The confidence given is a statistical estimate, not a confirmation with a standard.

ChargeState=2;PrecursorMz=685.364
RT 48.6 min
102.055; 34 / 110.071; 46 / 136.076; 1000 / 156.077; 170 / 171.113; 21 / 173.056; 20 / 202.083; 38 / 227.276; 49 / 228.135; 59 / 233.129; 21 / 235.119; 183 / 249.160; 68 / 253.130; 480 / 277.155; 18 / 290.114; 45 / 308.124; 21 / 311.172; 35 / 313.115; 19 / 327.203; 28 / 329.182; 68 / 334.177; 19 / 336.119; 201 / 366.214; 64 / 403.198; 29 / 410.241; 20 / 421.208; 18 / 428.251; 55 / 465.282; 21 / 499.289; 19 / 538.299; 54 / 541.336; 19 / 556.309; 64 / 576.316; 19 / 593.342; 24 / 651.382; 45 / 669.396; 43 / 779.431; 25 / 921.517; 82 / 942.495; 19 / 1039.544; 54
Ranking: {"GDYLGATVQVIPH": "highly likely"}
Theoretical neutral mass: 1368.7038 Da | Cleavages seen: 8 of 12 | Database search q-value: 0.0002 | Neutral mass: 1368.713 Da
Peak assignments:
110.071,immonium H
136.076,immonium Y
156.077,y1
171.113,LG internal
173.056,b2
228.135,VQ internal
235.119,y2-H2O
249.160,YL-CO internal
253.130,y2
277.155,YL internal
308.124,a3
311.172,TVQ-H2O internal
327.203,VQV internal
329.182,TVQ internal
334.177,YLG internal
336.119,b3
366.214,y3
428.251,TVQV internal
465.282,y4
576.316,y5-NH3
593.342,y5
921.517,y9

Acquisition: Protease used: trypsin. The spectra were recorded with HCD fragmentation.